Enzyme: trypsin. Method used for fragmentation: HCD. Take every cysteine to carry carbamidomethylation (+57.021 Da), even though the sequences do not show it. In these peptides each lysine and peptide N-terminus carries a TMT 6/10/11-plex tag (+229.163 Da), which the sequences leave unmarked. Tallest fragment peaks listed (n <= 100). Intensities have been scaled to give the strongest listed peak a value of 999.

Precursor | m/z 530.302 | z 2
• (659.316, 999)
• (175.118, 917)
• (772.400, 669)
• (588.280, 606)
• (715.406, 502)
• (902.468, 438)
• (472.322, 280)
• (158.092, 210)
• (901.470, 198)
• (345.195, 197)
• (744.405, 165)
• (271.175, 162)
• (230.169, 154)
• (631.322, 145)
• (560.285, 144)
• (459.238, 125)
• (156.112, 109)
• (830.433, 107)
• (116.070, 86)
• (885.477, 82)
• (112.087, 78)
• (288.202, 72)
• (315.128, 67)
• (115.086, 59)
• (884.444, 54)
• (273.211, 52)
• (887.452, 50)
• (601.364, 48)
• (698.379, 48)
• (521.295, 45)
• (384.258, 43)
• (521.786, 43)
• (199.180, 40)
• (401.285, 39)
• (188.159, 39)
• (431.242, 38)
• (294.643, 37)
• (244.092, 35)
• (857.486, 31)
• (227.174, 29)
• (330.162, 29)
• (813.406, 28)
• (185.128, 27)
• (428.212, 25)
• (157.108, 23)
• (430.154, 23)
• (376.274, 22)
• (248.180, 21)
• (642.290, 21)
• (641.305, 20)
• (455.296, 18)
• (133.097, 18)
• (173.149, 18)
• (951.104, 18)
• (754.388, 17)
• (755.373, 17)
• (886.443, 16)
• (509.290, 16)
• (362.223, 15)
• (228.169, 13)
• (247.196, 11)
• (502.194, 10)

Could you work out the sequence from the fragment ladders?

The neutral mass calculated from the precursor m/z 530.302 and charge 2+ is 1058.589 Da.

y ladder, starting at 19.018 for water plus a proton, read from the C-terminus:
y1 175.118: +156.100 = R
y2 288.202: +113.084 = L/I
y3 401.285: +113.083 = L/I
y4 472.322: +71.037 = A
y5 601.364: +129.042 = E
y6 715.406: +114.042 = N
Between the last y ion and the whole peptide (MH+): 344.19 = D with the terminal +229.16

b series, read from the N-terminus, beginning at a proton (1.007):
b1 345.195: +344.188 = D with the terminal +229.16
b2 459.238: +114.043 = N
b3 588.280: +129.042 = E
b4 659.316: +71.036 = A
b5 772.400: +113.084 = L/I
b6 885.477: +113.077 = L/I
Interval from the last b ion to the full peptide (MH+ less H2O): 156.11 = R

DNEALLR is the matched peptide, and its calculated mass is 1058.592 Da. The steps do not tell L from I, so the letters chosen there are not shown by the ladders.

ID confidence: 99%
Peak labels: imm(R-NH3) = 112.087; y1-H2O = 157.108; y1-NH3 = 158.092; y1 = 175.118; internal-AL = 185.128; internal-LL-CO = 199.180; internal-LL = 227.174; tag ion = 230.169; internal-NE = 244.092; y2-NH3 = 271.175; y2 = 288.202; internal-NEA = 315.128; b1 = 345.195; y3-NH3 = 384.258; y3 = 401.285; internal-NEAL = 428.212; a2 = 431.242; y4-NH3 = 455.296; b2 = 459.238; y4 = 472.322; precursor-H2O++ = 521.295; precursor-NH3++ = 521.786; a3 = 560.285; b3 = 588.280; y5 = 601.364; a4 = 631.322; b4-H2O = 641.305; b4-NH3 = 642.290; b4 = 659.316; y6-NH3 = 698.379; y6 = 715.406; a5 = 744.405; b5-H2O = 754.388; b5-NH3 = 755.373; b5 = 772.400; a6 = 857.486; b6 = 885.477